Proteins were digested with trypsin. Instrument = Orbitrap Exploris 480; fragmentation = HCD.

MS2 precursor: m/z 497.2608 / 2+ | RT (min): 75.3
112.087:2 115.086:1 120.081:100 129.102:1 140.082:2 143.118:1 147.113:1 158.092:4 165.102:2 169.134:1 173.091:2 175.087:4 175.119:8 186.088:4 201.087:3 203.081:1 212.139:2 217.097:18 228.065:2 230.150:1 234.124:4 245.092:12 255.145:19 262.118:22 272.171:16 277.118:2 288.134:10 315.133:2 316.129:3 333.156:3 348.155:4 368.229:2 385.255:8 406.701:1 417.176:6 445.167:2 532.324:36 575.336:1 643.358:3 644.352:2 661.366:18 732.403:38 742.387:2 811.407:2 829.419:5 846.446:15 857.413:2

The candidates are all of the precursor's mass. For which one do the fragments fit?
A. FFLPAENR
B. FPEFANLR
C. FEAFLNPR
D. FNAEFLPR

Answer: D
b and y ions that find a matching peak: 2 for A, 2 for B, 5 for C and 9 for D.

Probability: 0.99
Matched peaks: y1 at 175.119; y2 at 272.171; y3 at 385.255; y4 at 532.324; y5 at 661.366; y6 at 732.403; y7 at 846.446; b2 at 262.118; b3 at 333.156; y1-17 at 158.092; y2-17 at 255.145; y3-17 at 368.229; y5-18 at 643.358; y7-17 at 829.419; b2-17 at 245.092; b3-17 at 316.129; b4-17 at 445.167; a2 at 234.124; internal AE-28 at 173.091; internal NA at 186.088; internal AE at 201.087; internal EF at 277.118; internal AEF at 348.155; imm R-17 at 112.087; imm F at 120.081